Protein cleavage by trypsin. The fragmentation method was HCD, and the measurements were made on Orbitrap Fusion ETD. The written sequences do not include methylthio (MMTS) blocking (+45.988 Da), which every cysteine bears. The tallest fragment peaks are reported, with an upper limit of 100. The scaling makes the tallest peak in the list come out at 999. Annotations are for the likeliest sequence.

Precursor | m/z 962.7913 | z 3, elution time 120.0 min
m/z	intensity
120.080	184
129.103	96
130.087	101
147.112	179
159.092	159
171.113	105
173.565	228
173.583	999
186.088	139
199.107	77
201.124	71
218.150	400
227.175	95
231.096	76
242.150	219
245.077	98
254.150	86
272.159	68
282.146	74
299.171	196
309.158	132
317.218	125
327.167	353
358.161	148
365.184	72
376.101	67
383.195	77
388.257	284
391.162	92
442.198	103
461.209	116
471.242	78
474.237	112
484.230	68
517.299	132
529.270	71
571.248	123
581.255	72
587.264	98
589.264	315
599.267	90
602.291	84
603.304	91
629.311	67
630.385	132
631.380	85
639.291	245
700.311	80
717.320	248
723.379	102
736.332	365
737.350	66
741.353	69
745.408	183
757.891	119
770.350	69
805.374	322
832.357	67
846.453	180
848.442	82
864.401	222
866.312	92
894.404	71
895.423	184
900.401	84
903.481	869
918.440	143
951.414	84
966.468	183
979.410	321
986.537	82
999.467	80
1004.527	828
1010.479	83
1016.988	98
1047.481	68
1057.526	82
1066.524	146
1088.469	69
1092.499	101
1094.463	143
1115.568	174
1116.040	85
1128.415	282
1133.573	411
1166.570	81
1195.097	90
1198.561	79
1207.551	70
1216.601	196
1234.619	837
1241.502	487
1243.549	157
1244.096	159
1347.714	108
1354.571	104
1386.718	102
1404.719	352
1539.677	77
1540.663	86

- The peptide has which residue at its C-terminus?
  K (lysine).

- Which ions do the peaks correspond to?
  147.112 y1 +K
218.150 y2 +A
317.218 y3 +V
388.257 y4 +A
517.299 y5 +E
630.385 y6 +L
745.408 y7 +D
846.453 y8 +T
903.481 y9 +G
1004.527 y10 +T
1133.573 y11 +E
1234.619 y12 +T
1347.714 y13 +L
1404.719 y14 +G
461.209 b4
589.264 b5 +Q
736.332 b6 +F
864.401 b7 +Q
979.410 b8 +D
1128.415 b9 +C
1241.502 b10 +I
1354.571 b11 +I
1539.677 b13 +QG
129.103 y1-H2O
130.087 y1-NH3
201.124 y2-NH3
1115.568 y11-H2O
1216.601 y12-H2O
1386.718 y14-H2O
757.891 y15-H2O++
571.248 b5-H2O
171.113 int. GL
186.088 int. QG
199.107 int. PT
227.175 int. II
231.096 int. TE
242.150 int. IQ
254.150 int. GLT-H2O
272.159 int. GLT
299.171 int. IQG
309.158 int. PTQ-H2O
327.167 int. PTQ
358.161 int. DLE
391.162 int. FQD
442.198 int. DPTQ
474.237 int. PTQF
602.291 int. PTQFQ
717.320 int. PTQFQD
120.080 imm F

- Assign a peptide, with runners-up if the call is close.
  FDPTQFQDCIIQGLTETGTDLEAVAK [99%]

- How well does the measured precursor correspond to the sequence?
  The error is +2.0 ppm, given a calculated m/z of 962.7894.

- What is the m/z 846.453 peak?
  That's y8 at m/z 846.453, in other words the last 8 residues (TDLEAVAK), charge 1+.

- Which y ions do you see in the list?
  y1, y2, y3, y4, y5, y6, y7, y8, y9, y10, y11, y12, y13 and y14.

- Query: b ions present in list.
  b4, b5, b6, b7, b8, b9, b10, b11 and b13.